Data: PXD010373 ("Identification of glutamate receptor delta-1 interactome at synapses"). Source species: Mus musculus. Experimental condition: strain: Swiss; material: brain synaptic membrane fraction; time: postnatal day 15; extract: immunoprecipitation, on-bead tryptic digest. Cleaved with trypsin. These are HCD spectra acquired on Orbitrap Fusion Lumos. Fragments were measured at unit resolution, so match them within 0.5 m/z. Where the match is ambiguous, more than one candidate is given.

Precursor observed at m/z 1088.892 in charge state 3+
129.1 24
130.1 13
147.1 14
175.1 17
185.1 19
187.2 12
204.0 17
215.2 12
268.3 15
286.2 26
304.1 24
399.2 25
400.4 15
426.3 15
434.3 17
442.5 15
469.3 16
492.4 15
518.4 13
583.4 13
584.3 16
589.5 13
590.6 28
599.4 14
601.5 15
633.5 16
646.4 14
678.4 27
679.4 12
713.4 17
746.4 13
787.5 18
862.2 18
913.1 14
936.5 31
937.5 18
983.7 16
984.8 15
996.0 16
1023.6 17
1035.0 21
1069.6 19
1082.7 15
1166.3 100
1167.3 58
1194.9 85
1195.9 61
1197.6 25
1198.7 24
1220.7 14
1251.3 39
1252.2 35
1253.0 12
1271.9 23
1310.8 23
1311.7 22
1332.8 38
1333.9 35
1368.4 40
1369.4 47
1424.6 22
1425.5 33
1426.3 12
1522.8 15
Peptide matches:
- MATLLAYLGPPEHKPVADTHWSSLNLTSSK, probability 0.90
Molecular formula: C147H230N38O44S; From protein: Neurofibromin (Nf1, Q04690); Organism: Mus musculus; Measured neutral mass: 3263.654 Da; Stretches of unproven order: M1-T3, E12-K14, P15-W21, S22-N25, L26-S29
Interpreted peaks: 129.1 y1-H2O, 147.1 y1, 175.1 a2, 185.1 b2-H2O, 268.3 y5^2+, 286.2 b3-H2O, 304.1 b3, 399.2 b4-H2O, 583.4 b6-H2O, 601.5 b6, 713.4 y19^3+, 746.4 b7-H2O, 936.5 y9, 937.5 y9 isotope, 1166.3 y21^2+, 1194.9 y22^2+, 1251.3 y23^2+, 1332.8 y24^2+, 1368.4 y25^2+, 1424.6 y26^2+, 1522.8 b14